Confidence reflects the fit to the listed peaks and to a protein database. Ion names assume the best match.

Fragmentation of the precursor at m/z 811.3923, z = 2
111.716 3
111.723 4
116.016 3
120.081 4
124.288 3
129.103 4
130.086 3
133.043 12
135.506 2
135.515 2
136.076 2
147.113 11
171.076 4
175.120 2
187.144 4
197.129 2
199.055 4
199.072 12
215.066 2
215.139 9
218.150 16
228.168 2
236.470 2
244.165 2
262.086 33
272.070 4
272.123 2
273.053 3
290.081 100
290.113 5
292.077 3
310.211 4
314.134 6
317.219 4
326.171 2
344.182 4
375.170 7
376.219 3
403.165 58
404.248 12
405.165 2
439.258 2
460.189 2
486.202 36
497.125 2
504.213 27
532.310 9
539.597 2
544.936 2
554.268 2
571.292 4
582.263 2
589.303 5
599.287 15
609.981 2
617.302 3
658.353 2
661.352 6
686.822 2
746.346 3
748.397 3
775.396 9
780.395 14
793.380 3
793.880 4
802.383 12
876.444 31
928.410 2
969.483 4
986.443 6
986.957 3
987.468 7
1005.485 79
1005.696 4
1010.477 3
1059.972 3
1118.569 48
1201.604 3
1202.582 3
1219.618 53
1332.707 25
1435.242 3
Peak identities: y1-H2O 129.103, y1-NH3 130.086, a1 133.043, y1 147.113, internal LT-CO 187.144, internal LT-H2O 197.129, internal LT 215.139, y2 218.150, a2 262.086, b2-H2O 272.070, b2 290.081, y3 317.219, internal ELT-H2O 326.171, internal ELT 344.182, a3 375.170, b3 403.165, y4 404.248, b4-H2O 486.202, b4 504.213, y5 532.310, a5 589.303, b5-H2O 599.287, b5 617.302, y6 661.352, b6 746.346, y7 775.396, parent-H2O²⁺ 802.383, y8 876.444, y9-H2O 987.468, y9 1005.485, y10 1118.569, y11-H2O 1201.604, y11-NH3 1202.582, y11 1219.618, y12 1332.707
Putative peptide: C[Carbamidomethyl]ELTIETNEQSVAK
Confidence: 99%
Modified residues: carbamidomethylation on C1; Chemical formula: C66H112N18O27S; Error: +2.2 ppm; Matched intensity: 81%; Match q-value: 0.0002; Observed mass: 1620.770 Da

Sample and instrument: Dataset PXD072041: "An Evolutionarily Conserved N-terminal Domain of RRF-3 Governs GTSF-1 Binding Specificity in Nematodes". Species in the dataset: Caenorhabditis briggsae and Pristionchus pacificus. Experimental condition: material: whole animals (gravid adults); genotype: wild type; treatment: IgG control (rabbit IgG); time: adult; extract: immunoprecipitation. The digesting enzyme was trypsin. The instrument in this experiment was Q Exactive Plus; ions were fragmented by HCD.